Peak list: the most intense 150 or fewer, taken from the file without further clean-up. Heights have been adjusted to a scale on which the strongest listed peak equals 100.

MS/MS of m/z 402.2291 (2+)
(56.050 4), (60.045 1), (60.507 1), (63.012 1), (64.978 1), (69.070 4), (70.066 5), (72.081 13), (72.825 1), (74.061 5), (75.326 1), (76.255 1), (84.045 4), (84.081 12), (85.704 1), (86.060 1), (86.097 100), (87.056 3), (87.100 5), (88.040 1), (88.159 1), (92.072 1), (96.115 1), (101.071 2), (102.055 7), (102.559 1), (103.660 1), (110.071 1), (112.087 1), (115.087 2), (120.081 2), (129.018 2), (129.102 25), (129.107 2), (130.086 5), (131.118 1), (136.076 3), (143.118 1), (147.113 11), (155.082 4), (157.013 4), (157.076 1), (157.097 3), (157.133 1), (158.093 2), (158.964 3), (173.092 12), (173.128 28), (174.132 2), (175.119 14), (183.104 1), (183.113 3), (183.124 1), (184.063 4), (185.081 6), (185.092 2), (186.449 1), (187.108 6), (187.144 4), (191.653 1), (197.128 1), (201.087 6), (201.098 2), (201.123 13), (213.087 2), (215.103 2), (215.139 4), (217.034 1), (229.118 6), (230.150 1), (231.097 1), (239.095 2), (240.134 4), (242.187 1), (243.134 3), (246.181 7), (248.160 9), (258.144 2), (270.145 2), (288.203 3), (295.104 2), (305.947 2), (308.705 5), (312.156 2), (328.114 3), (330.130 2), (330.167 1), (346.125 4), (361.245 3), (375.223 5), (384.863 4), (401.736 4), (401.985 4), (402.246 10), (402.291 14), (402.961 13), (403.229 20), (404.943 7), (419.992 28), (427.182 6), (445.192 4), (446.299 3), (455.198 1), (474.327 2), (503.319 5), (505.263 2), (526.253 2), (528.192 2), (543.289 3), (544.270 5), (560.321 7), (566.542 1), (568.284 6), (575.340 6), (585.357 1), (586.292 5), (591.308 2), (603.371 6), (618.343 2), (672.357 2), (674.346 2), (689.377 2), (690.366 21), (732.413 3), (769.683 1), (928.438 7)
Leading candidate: AEELITK
Match confidence: 99%
PTMs: none
Elemental formula: C35H62N8O13
Explained intensity: 33%
Bonds covered: 6 of 6
Order not fixed by the main ion series: none
Peak annotations: y1 147.113, y2 248.160, y3 361.245, y4 474.327, y5 603.371, y6 732.413, b2 201.087, b3 330.130, y1-18 129.102, y1-17 130.086, y2-18 230.150, y5-18 585.357, a2 173.092, imm. T 74.061, imm. E-18 84.045, imm. K-17 84.081, imm. L/I 86.097, imm. E 102.055, imm. L/I 13C 87.100

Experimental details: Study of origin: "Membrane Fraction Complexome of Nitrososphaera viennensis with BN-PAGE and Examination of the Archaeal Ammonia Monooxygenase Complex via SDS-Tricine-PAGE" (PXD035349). The sample derives from Nitrososphaera viennensis EN76. Sample conditions: strain: EN76; material: membrane fraction; medium: freshwater medium with ammonium chloride and pyruvate; setting: continuous bioreactor culture; extract: n-dodecyl-beta-D-maltoside solubilised membrane proteins, gel bands. The protease here was trypsin. Instrument: Q Exactive HF. Fragment peaks have been charge-reduced to 1+ wherever their charge could be determined.